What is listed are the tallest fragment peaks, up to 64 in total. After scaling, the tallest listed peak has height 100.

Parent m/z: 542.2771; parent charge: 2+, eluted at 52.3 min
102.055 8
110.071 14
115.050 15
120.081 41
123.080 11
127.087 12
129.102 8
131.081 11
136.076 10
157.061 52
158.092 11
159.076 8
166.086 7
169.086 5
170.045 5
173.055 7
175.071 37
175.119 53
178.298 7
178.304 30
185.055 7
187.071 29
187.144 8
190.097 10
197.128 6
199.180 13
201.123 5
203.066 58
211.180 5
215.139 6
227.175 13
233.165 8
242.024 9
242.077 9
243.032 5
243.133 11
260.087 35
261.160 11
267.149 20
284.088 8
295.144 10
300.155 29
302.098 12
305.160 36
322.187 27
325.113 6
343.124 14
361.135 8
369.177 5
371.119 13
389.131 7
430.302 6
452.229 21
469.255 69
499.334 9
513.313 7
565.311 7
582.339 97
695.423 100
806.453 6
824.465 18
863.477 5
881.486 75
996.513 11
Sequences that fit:
1. SDGELLFFR (confident)
Mods: none; Elemental formula: C50H74N12O15; Monoisotopic mass: 1082.5397 Da; Precursor mass error: -0.0 ppm; Share of listed intensity explained: 77%; Cleavages seen: 8 of 8; Protein: PUA domain-containing protein (O3P69_006718, A0AAW0U0K2); Protein positions: 65-73; Precursor neutral mass: 1082.540 Da; Order taken from the database: none
Marked peaks:
102.055 8 immonium E
110.071 14 unassigned
115.050 15 unassigned
120.081 41 immonium F
123.080 11 unassigned
127.087 12 unassigned
129.102 8 unassigned
131.081 11 unassigned
136.076 10 unassigned
157.061 52 unassigned
158.092 11 y1-NH3
159.076 8 internal-GE-CO
166.086 7 unassigned
169.086 5 unassigned
170.045 5 unassigned
173.055 7 internal-DG
175.071 37 a2
175.119 53 y1
178.298 7 unassigned
178.304 30 unassigned
185.055 7 b2-H2O
187.071 29 internal-GE
187.144 8 unassigned
190.097 10 unassigned
197.128 6 unassigned
199.180 13 internal-LL-CO
201.123 5 unassigned
203.066 58 b2
211.180 5 unassigned
215.139 6 internal-EL-CO
227.175 13 internal-LL
233.165 8 internal-LF-CO
242.024 9 unassigned
242.077 9 b3-H2O
243.032 5 unassigned
243.133 11 internal-EL
260.087 35 b3
261.160 11 internal-LF
267.149 20 internal-FF-CO
284.088 8 internal-DGE-H2O
295.144 10 internal-FF
300.155 29 internal-GEL
302.098 12 internal-DGE
305.160 36 y2-NH3
322.187 27 y2
325.113 6 unassigned
343.124 14 unassigned
361.135 8 a4
369.177 5 unassigned
371.119 13 b4-H2O
389.131 7 b4
430.302 6 unassigned
452.229 21 y3-NH3
469.255 69 y3
499.334 9 unassigned
513.313 7 unassigned
565.311 7 y4-NH3
582.339 97 y4
695.423 100 y5
806.453 6 y6-H2O
824.465 18 y6
863.477 5 y7-H2O
881.486 75 y7
996.513 11 y8

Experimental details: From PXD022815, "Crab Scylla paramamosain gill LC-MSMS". The biological source of the sample is Scylla paramamosain. Cleavage enzyme: trypsin. Mass spectrometer Orbitrap Fusion Lumos, fragmentation HCD.